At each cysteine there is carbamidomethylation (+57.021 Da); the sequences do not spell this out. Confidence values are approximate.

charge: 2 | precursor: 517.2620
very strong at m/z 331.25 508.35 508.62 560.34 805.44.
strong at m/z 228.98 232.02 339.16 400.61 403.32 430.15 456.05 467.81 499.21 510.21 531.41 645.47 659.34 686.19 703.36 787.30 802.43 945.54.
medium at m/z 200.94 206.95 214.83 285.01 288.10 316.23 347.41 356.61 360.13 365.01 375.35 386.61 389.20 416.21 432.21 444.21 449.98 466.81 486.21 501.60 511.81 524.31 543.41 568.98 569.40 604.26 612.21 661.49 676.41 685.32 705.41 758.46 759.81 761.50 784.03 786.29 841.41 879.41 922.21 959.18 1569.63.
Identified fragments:
y2 +GR 232.02
y3 +V 331.25
y4 +V 430.15
y5 +T 531.41
y6 +N 645.47
y7 +C 805.44
y7(2+) 403.32
y8(2+) +E 467.81
b2 +VE 228.98
b3 +C 389.20
b5 +NT 604.26
b6 +V 703.36
b7 +V 802.43
b4-17 486.21
b6-18 685.32
b8-18 841.41
precursor-18(2+) 508.62
Proposed sequence: VECNTVVGR
Confidence in the match: 99%
Theoretical neutral mass: 1032.5022 Da | Precursor error: +7.0 ppm | Explained intensity: 44% | Bonds covered: 7 of 8 | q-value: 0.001 | Protein: Glutamate synthase (NADPH), homotetrameric (dnm_073720, A0A975BU42) | Location: 213-221 | Neutral mass: 1032.509 Da

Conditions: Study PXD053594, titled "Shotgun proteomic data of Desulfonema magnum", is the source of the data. The sample derives from Desulfonema magnum str. Montpellier. Sample conditions: material: cells; medium: propionate; extract: whole-cell lysate, in-solution tryptic digest (shotgun). Proteolysis was carried out with trypsin. The mass spectrometer was Bruker Daltonics amaZon series. MS2 resolution: low (0.5 m/z tolerance).